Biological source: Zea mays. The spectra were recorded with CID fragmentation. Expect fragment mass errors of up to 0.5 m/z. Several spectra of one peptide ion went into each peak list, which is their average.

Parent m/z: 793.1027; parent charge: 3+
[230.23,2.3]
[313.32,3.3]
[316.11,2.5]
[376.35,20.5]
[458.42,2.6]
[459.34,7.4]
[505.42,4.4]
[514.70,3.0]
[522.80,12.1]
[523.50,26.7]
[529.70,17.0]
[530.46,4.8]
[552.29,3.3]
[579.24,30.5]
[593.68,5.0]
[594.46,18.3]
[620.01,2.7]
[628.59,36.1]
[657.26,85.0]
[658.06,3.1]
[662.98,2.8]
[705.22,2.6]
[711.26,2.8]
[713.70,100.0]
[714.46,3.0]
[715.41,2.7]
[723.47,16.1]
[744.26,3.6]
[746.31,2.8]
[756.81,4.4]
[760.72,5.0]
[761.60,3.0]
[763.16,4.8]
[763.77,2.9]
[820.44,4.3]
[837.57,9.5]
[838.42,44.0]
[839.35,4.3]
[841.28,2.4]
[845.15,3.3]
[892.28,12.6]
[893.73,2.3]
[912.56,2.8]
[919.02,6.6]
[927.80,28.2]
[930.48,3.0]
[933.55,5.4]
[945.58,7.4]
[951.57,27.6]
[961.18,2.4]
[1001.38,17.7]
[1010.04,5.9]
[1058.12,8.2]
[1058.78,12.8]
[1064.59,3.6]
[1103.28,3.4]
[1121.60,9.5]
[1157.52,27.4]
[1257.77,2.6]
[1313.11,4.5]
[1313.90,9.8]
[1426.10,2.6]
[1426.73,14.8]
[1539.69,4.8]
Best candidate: (+229.16)-GELVSDDLVVGIIDEAM(+15.99)K(+229.16)
Reliability: secure, 99%
Matched intensity: 74%
Matched peaks: 713.70 (b(12)++), 657.26 (b(11)++), 838.42 (y(5)+), 628.59 (b(4)+), 579.24 (b(9)++), 951.57 (y(6)+), 1157.52 (b(9)+), 523.50 (y(2)+), 376.35 (y(1)+), 594.46 (y(3)+), 1001.38 (b(17)++), 723.47 (y(4)+), 1426.73 (b(12)+), 1058.78 (b(8)+), 892.28 (b(15)++), 1313.90 (b(11)+), 1121.60 (y(8)+), 945.58 (b(7)+), 919.02 (b(16)-H2O++), 933.55 (y(6)-H2O+), 505.42 (y(2)-H2O+), 839.35 (y(5)+ iso1), 820.44 (y(5)-H2O+), 1064.59 (y(7)+), 620.01 (b(10)-H2O++)